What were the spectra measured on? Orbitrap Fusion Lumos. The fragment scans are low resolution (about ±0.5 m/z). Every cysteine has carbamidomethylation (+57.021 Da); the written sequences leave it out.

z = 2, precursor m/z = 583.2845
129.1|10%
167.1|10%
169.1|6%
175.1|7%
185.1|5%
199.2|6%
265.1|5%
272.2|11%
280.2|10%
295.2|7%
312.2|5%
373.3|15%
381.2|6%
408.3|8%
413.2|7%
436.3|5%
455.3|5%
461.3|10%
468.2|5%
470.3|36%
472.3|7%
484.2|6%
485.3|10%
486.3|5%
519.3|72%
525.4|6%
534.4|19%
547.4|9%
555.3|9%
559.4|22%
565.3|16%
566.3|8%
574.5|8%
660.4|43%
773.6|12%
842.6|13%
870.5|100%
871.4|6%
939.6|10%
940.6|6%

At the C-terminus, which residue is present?
It is arginine (R).

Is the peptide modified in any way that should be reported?
Yes, the peptide bears phosphorylation on S4.

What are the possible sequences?
GAPS[+79.9663]ITSVTPR
Confidence: almost certain
Runners-up: -

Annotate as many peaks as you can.
129.1 b_2 | 175.1 y_1 | 272.2 y_2 | 280.2 y_5++ | 295.2 b_4-H3PO4 | 373.3 y_3 | 408.3 b_5-H3PO4 | 455.3 y_4-NH3 | 470.3 y_9-H3PO4++ | 472.3 y_4 | 519.3 y_9++ | 534.4 p-H3PO4++ | 559.4 y_5 | 574.5 p-H2O++ | 660.4 y_6 | 773.6 y_7 | 842.6 y_8-H3PO4 | 939.6 y_9-H3PO4

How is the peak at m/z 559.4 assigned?
m/z 559.4 is labelled y_5, which refers to the last 5 residues (SVTPR), charge 1+.

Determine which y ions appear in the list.
y1, y2, y3, y4, y5, y6, y7 and y9.

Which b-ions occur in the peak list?
b2.